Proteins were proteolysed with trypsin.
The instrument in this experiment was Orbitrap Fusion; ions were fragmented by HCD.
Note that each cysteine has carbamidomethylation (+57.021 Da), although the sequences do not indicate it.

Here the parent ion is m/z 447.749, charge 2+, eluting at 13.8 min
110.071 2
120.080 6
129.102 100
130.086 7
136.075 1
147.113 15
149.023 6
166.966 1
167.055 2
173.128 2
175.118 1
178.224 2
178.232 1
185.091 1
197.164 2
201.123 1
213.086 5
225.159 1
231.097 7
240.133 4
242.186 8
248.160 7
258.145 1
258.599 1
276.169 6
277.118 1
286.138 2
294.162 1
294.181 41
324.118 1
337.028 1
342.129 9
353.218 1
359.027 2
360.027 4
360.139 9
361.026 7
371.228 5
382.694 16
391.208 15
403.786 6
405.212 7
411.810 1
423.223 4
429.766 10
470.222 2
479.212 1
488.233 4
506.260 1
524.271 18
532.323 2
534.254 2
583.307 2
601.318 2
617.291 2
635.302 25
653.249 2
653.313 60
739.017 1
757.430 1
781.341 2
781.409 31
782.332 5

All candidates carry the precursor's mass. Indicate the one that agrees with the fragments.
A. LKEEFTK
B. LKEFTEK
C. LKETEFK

LKETEFK, labeled C.

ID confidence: secure, 99%
Peak assignments:
* 120.08 = F immonium
* 129.10 = y1-H2O
* 130.09 = y1-NH3
* 147.11 = y1
* 213.09 = int ET-H2O
* 225.16 = b2-NH3
* 231.10 = int ET
* 240.13 = int KE-H2O
* 242.19 = b2
* 258.15 = int KE
* 276.17 = y2-H2O
* 277.12 = int EF
* 294.18 = y2
* 342.13 = int ETE-H2O
* 353.22 = b3-H2O
* 360.14 = int ETE
* 371.23 = b3
* 382.69 = y6-NH3^2
* 391.21 = y6^2
* 405.21 = y3-H2O
* 423.22 = y3
* 488.23 = int KETE
* 506.26 = y4-H2O
* 524.27 = y4
* 583.31 = b5-H2O
* 601.32 = b5
* 635.30 = y5-H2O
* 653.31 = y5
* 781.41 = y6